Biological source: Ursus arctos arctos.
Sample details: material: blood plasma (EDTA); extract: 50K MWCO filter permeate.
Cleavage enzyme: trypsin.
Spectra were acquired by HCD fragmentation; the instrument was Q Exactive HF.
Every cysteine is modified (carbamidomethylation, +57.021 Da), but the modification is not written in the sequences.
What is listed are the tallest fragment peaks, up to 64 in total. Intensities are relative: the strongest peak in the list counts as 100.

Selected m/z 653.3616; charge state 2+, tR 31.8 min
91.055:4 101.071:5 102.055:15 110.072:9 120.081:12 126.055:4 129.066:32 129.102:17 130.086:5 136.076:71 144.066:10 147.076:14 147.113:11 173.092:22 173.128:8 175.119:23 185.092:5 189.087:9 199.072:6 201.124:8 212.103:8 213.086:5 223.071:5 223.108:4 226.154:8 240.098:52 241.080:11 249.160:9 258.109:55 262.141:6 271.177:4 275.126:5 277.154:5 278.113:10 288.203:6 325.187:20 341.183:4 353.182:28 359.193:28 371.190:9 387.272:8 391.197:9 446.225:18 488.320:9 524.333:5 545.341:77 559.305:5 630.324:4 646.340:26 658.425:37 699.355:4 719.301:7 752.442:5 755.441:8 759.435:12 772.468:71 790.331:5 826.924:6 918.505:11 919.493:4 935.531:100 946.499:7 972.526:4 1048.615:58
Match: EQIYNIGTVLR
P(correct): 99%
Matched intensity: 66%
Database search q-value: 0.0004
Fragment annotation:
101.071 → Imm-Q
102.055 → a1
136.076 → Imm-Y
173.128 → TV-CO internal
175.119 → y1
201.124 → TV internal
240.098 → b2-H2O
241.080 → b2-NH3
249.160 → IY-CO internal
258.109 → b2
271.177 → y2-NH3
277.154 → IY internal
278.113 → YN internal
288.203 → y2
353.182 → b3-H2O
371.190 → b3
387.272 → y3
391.197 → IYN internal
488.320 → y4
545.341 → y5
658.425 → y6
755.441 → y7-NH3
772.468 → y7
918.505 → y8-NH3
935.531 → y8
1048.615 → y9